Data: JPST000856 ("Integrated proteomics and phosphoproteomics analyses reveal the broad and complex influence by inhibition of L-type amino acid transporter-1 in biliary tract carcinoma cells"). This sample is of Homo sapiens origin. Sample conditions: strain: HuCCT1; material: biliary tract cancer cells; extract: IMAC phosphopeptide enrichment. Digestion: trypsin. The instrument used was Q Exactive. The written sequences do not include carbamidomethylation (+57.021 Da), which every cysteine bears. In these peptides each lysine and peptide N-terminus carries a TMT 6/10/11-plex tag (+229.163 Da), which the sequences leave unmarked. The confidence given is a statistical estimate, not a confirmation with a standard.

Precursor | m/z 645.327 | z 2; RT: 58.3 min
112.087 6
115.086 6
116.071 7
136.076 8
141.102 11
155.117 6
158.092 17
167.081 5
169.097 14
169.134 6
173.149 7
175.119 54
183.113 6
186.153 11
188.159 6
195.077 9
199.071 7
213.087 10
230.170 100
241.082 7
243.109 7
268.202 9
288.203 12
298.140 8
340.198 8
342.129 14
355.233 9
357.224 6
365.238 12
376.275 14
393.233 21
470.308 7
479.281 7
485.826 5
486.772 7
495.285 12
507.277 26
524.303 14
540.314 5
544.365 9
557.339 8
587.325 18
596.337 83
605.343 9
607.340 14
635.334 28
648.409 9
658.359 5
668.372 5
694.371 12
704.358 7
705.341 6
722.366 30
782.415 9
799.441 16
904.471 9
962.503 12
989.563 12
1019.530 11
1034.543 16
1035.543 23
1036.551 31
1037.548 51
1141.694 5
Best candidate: YNQSIS(+79.97)LR (99%)
Elemental formula: C50[13C]4H90N14[15N]O19P
Theoretical neutral mass: 1288.6380 Da
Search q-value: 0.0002
Species: Homo sapiens
Peak annotations:
112.087 6 imm. R-NH3
115.086 6 ?
116.071 7 ?
136.076 8 imm. Y
141.102 11 ?
155.117 6 ?
158.092 17 y1-NH3
167.081 5 ?
169.097 14 ?
169.134 6 ?
173.149 7 ?
175.119 54 y1
183.113 6 ?
186.153 11 ?
188.159 6 ?
195.077 9 ?
199.071 7 ?
213.087 10 ?
230.170 100 cleaved tag
241.082 7 ?
243.109 7 ?
268.202 9 ?
288.203 12 y2
298.140 8 ?
340.198 8 ?
342.129 14 ?
355.233 9 ?
357.224 6 y3-H3PO4
365.238 12 a1
376.275 14 ?
393.233 21 b1
470.308 7 y4-H3PO4
479.281 7 a2
485.826 5 ?
486.772 7 ?
495.285 12 ?
507.277 26 b2
524.303 14 ?
540.314 5 ?
544.365 9 ?
557.339 8 y5-H3PO4
587.325 18 ?
596.337 83 prec-H3PO4^2+
605.343 9 ?
607.340 14 a3
635.334 28 b3
648.409 9 ?
658.359 5 ?
668.372 5 ?
694.371 12 a4
704.358 7 b4-H2O
705.341 6 b4-NH3
722.366 30 b4
782.415 9 ?
799.441 16 y7-H3PO4
904.471 9 b6-H3PO4
962.503 12 ?
989.563 12 ?
1019.530 11 ?
1034.543 16 ?
1035.543 23 ?
1036.551 31 ?
1037.548 51 ?
1141.694 5 ?